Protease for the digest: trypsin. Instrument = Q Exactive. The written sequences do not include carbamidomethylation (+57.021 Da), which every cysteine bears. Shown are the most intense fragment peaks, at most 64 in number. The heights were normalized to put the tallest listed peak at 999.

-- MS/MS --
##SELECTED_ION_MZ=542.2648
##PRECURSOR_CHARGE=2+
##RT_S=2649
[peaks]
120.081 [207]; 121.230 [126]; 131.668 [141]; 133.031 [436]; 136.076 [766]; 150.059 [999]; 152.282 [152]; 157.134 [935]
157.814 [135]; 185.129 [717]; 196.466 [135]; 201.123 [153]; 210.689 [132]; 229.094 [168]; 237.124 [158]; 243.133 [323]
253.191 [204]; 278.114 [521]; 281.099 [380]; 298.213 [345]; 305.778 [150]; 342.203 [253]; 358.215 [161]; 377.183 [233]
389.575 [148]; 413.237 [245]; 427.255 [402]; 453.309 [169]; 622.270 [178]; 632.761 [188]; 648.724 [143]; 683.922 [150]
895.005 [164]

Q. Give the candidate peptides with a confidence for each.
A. ALLEVYNMM
Probability correct: 99%
Runners-up: none

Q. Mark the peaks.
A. 150.06 = y1; 281.10 = y2; 185.13 = b2; 298.21 = b3; 427.26 = b4; 157.13 = a2; 243.13 = internal LE; 278.11 = internal YN; 342.20 = internal LEV; 377.18 = internal VYN; 136.08 = Y immonium

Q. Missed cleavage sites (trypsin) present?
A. None were missed.

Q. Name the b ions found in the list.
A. b2, b3 and b4.

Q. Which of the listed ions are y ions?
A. y1 and y2.

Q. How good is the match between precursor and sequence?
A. The theoretical m/z is 542.2643, which gives an error of +0.9 ppm.